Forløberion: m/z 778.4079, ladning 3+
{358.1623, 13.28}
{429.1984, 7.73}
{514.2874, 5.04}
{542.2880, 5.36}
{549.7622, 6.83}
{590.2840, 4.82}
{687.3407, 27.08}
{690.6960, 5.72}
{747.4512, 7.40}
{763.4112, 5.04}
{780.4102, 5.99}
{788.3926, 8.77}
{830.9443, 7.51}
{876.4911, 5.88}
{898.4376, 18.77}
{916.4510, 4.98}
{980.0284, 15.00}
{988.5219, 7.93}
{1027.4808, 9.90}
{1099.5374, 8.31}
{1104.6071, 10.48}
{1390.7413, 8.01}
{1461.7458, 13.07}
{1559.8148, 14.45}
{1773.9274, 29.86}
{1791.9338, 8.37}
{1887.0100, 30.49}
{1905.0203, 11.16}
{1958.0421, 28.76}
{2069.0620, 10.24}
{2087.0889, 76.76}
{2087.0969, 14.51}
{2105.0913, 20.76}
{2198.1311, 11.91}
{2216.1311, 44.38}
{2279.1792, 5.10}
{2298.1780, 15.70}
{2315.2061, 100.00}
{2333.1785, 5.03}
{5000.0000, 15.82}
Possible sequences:
- VEEAINVVHLLAEKTPVNSDR	strong
Matched intensity: 26%
Cleavages seen: 7 of 20
Precursor neutral mass: 2332.202 Da
Residues whose order the peaks leave open: V1-E3, N6-L10, L11-K14, V17-R21
Fragment annotation:
358.1623  b3
429.1984  b4
514.2874  a5
542.2880  b5
590.2840  y5
687.3407  y6
788.3926  y7
830.9443  y15-NH3^2+
980.0284  y18-NH3^2+
1099.5374  y10-NH3
1104.6071  b10
2087.0969  y19-H2O
2216.1311  y20-H2O

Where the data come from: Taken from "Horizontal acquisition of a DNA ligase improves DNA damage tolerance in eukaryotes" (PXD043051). The biological source of the sample is Adineta vaga. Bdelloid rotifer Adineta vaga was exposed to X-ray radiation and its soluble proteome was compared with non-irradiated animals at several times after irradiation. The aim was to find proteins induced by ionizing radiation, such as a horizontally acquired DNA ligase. Conditions of this sample: material: whole animal soluble protein extract. The peptides come from proteins digested with trypsin. Tandem mass spectra were obtained on timsTOF Pro.